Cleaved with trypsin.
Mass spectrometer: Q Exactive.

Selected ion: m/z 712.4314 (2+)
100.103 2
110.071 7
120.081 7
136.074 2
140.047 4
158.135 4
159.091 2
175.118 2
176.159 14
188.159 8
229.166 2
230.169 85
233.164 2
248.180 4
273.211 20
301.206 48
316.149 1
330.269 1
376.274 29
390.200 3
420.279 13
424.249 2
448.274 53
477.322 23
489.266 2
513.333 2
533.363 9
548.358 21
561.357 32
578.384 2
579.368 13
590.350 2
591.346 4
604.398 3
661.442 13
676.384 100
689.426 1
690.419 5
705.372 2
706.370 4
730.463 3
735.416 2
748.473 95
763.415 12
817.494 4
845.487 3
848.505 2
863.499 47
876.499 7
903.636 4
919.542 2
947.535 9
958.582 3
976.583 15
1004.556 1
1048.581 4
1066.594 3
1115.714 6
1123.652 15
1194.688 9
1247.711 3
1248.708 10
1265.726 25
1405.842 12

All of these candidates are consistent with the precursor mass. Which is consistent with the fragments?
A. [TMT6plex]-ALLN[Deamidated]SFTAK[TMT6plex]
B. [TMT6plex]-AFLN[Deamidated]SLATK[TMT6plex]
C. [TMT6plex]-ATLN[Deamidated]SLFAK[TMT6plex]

[TMT6plex]-AFLN[Deamidated]SLATK[TMT6plex], choice B.

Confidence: 0.99
Ions assigned:
676.384 b4
748.473 y5
230.169 tag ion
448.274 b2
301.206 b1
863.499 y6
561.357 b3
376.274 y1
477.322 y2
548.358 y3
273.211 a1
1123.652 y8
976.583 y7
661.442 y4
420.279 a2
763.415 b5
533.363 a3
947.535 b7
120.081 imm F
876.499 b6
1048.581 b8
958.582 y7-H2O
845.487 y6-H2O
730.463 y5-H2O
848.505 a6
919.542 a7
735.416 a5
316.149 LN[Deamidated]S internal